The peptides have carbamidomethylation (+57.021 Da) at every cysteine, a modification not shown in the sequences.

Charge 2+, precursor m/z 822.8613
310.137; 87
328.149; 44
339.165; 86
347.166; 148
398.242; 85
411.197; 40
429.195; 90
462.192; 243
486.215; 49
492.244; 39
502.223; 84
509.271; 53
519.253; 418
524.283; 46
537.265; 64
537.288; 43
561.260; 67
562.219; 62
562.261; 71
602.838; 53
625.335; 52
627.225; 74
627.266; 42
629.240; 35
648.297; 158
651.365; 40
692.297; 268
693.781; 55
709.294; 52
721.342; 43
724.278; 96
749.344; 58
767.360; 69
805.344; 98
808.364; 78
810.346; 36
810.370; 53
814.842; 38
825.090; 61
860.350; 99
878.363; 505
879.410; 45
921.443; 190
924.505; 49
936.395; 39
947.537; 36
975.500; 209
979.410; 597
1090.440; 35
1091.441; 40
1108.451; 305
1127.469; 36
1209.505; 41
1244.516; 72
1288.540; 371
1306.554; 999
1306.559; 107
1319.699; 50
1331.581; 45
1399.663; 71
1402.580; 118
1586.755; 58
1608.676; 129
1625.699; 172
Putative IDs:
  (-17.03)-QLNPTETGEMVDGDR	0.99
PTMs: cyclisation to pyroglutamate on the N-terminus; Formula: C66H105N19O28S; Mass error: -1.0 ppm; Matched intensity: 54%; Bonds covered: 9 of 14; Protein match: Plasma protease C1 inhibitor (LOC106602690, A0A1S3RGH0); Observed mass: 1643.708 Da
Peak identities: 310.14 [int(PTE-H2O)], 328.15 [int(PTE)], 339.17 [b(3)], 347.17 [y(3)], 429.20 [int(PTET)], 462.19 [y(4)], 486.22 [int(PTETG)], 509.27 [a(5)], 519.25 [b(5)-H2O], 537.27 [b(5)], 561.26 [y(5)], 648.30 [b(6)-H2O], 692.30 [y(6)], 749.34 [b(7)-H2O], 767.36 [b(7)], 860.35 [y(8)-H2O], 878.36 [y(8)], 936.40 [b(9)-NH3], 979.41 [y(9)], 1090.44 [y(10)-H2O], 1091.44 [y(10)-H2O 13C], 1108.45 [y(10)], 1209.51 [y(11)], 1288.54 [y(12)-H2O], 1306.56 [y(12)], 1402.58 [y(13)-H2O]

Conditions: The protein sample was treated with trypsin for digestion. Note that the instrument was timsTOF Pro.